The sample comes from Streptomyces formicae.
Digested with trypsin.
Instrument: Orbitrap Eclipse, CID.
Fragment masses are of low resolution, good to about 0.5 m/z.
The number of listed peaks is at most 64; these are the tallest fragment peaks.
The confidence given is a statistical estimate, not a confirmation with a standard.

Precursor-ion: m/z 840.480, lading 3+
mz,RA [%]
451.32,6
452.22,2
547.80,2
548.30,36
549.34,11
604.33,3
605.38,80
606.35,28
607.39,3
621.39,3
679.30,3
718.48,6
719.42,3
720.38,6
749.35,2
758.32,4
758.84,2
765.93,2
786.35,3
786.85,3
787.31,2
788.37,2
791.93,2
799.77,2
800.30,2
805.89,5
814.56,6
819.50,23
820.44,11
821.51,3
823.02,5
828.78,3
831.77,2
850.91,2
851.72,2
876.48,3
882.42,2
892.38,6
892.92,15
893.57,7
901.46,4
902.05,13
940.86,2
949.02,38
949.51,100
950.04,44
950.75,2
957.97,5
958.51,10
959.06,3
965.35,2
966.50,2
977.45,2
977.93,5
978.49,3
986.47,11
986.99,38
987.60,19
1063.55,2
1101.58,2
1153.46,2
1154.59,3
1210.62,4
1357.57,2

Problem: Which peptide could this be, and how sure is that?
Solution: [TMTpro]-STGAVVGPGALDELETIGPK[TMTpro]
Confidence: 99%

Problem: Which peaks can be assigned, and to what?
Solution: 451.32 [y1] | 452.22 [y1 M+1] | 548.30 [y2] | 549.34 [y2 M+1] | 605.38 [y3] | 606.35 [y3 M+1] | 621.39 [b4] | 718.48 [y4] | 719.42 [y4 M+1] | 720.38 [b5] | 786.35 [b14^2] | 819.50 [y5 or b6] | 876.48 [b7] | 892.92 [b16-H2O^2 or b16-NH3^2] | 901.46 [b16^2] | 949.02 [b17-H2O^2] | 950.04 [y16^2] | 958.51 [b17^2] | 986.99 [b18^2] | 1101.58 [b10]

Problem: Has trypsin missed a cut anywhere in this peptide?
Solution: No missed sites.

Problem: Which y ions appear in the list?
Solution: y1, y2, y3, y4 and y16.

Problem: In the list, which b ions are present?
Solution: b4, b5, b7, b10, b14, b16, b17 and b18.